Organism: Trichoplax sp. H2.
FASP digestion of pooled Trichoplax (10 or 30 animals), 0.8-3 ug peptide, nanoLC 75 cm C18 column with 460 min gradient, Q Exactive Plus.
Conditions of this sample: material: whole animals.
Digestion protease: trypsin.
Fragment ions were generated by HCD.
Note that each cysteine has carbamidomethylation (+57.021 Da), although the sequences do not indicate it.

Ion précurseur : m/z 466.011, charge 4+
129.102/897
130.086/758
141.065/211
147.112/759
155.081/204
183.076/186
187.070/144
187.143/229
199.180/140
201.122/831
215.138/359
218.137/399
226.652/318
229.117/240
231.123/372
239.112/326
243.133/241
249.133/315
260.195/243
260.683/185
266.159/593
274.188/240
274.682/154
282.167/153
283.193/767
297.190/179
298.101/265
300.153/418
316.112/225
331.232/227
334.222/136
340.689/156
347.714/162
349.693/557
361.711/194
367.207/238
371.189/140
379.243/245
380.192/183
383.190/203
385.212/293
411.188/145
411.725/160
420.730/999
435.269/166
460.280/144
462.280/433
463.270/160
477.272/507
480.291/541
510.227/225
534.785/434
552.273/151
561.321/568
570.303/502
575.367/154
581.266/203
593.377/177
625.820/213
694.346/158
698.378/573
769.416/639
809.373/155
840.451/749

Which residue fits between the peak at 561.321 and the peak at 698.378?
Peak-to-peak difference 137.057; matches histidine (H), residue mass 137.059.

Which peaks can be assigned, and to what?
147.112 -> y1, 260.195 -> y2, 331.232 -> y3, 561.321 -> y5, 698.378 -> y6, 349.693 -> y6++, 769.416 -> y7, 385.212 -> y7++, 840.451 -> y8, 420.730 -> y8++, 477.272 -> y9++, 534.785 -> y10++, 570.303 -> y11++, 266.159 -> b2, 367.207 -> b3, 480.291 -> b4, 593.377 -> b5, 297.190 -> b5++, 361.711 -> b6++, 129.102 -> y1-H2O, 130.086 -> y1-NH3, 340.689 -> y6-H2O++, 411.725 -> y8-H2O++, 625.820 -> y12-H2O++, 249.133 -> b2-NH3, 462.280 -> b4-H2O, 575.367 -> b5-H2O, 187.070 -> internal-AD, 187.143 -> internal-TL-CO, 201.122 -> internal-DI-CO, 215.138 -> internal-TL, 229.117 -> internal-DI, 239.112 -> internal-HT, 243.133 -> internal-LE, 298.101 -> internal-EAD-H2O, 300.153 -> internal-ADI, 316.112 -> internal-EAD, 371.189 -> internal-ADIA

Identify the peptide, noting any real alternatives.
#1 KHTLLEADIAAHTEALK [0.99]

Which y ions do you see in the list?
y1, y2, y3, y5, y6, y7, y8, y9, y10 and y11.

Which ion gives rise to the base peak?
At m/z 420.730: y8++, corresponding to the last 8 residues (AAHTEALK), charge 2+.

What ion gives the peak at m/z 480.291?
Peak m/z 480.291 -> b4: the first 4 residues (KHTL), charge 1+.